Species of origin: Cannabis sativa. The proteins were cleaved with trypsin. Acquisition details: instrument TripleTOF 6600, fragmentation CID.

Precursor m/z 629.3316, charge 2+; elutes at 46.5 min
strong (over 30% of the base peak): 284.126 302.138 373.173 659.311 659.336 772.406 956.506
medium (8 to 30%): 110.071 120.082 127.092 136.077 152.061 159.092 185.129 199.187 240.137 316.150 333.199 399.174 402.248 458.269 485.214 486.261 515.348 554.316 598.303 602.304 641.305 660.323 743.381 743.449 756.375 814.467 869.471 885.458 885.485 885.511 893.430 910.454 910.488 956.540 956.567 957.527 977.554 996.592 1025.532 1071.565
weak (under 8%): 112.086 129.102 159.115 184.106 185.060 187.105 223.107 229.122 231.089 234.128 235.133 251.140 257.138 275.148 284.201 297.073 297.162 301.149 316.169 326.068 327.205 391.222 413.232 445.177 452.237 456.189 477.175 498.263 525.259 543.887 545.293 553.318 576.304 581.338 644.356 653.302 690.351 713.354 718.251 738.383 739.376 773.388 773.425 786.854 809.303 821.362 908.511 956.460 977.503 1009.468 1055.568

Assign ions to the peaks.
y2: 333.20
y4: 545.29
y5: 602.30
y6: 659.31
y7: 772.41
y8: 885.49
y9: 956.51
y10: 1055.57
b3: 302.14
b4: 373.17
b5: 486.26
y1-H2O: 129.10
y2-NH3: 316.17
y6-H2O: 641.31
b2-H2O: 185.06
b3-H2O: 284.13
b6-H2O: 581.34
a5: 458.27
int. SV-CO: 159.12
int. AI: 185.13
int. SV: 187.11
int. VAI: 284.20
int. PDW: 399.17
int. GPDW: 456.19
immonium W: 159.09
y6 iso1: 660.32

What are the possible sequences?
1. DSVAILGGPDWK	99%

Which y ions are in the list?
y2, y4, y5, y6, y7, y8, y9 and y10.

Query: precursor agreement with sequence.
Calculation gives m/z 629.3273, hence an error of +6.8 ppm.

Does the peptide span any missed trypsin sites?
None present.

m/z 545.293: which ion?
m/z 545.293: y4, the last 4 residues (PDWK), charge 1+.